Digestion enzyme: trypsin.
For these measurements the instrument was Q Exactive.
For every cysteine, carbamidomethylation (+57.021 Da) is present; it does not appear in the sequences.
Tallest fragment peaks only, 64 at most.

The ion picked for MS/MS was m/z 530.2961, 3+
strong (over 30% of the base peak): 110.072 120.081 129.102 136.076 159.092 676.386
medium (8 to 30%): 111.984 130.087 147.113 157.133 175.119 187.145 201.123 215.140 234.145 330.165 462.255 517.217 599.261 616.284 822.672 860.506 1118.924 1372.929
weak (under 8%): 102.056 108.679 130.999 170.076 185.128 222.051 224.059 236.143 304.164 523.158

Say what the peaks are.
147.11 (y1), 234.15 (y2), 462.26 (y4), 676.39 (y6), 860.51 (y8), 517.22 (b4), 616.28 (b5), 129.10 (y1-H2O), 130.09 (y1-NH3), 599.26 (b5-NH3), 330.17 (internal TID)

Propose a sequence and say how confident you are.
KNCNVIAITIDLSK
Conf.: 99%
Alternative assignments: none found